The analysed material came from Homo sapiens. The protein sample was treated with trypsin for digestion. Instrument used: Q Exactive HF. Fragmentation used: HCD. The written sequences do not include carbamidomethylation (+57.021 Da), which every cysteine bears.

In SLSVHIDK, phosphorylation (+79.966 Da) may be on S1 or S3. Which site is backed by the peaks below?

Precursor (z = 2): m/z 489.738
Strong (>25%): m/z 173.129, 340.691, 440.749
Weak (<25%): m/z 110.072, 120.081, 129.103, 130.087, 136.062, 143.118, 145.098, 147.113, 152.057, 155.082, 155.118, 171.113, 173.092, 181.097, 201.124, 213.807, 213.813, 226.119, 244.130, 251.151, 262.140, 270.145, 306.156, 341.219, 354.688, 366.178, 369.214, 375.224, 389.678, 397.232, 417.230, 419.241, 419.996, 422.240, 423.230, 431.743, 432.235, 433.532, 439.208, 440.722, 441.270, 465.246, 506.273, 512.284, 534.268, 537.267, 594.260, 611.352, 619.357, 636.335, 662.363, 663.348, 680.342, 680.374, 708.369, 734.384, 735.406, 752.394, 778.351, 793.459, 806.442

The site that agrees with b2 at 201.124, y6^2+ at 389.678 and y6 at 778.351 is S3 and not S1. The modification sits at S3, so the peptide is SLS(ph)VHIDK.

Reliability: 99%
Assignments: 147.113: y1 | 262.140: y2 | 375.224: y3 | 512.284: y4 | 611.352: y5 | 778.351: y6 | 389.678: y6^2+ | 201.124: b2 | 129.103: y1-H2O | 130.087: y1-NH3 | 244.130: y2-H2O | 680.374: y6-H3PO4 | 340.691: y6-H3PO4^2+ | 793.459: y7-H3PO4 | 397.232: y7-H3PO4^2+ | 270.145: b3-H3PO4 | 369.214: b4-H3PO4 | 506.273: b5-H3PO4 | 619.357: b6-H3PO4 | 734.384: b7-H3PO4 | 173.129: a2 | 440.749: parent-H3PO4^2+ | 251.151: internal HI | 366.178: internal HID | 465.246: internal VHID | 110.072: immonium H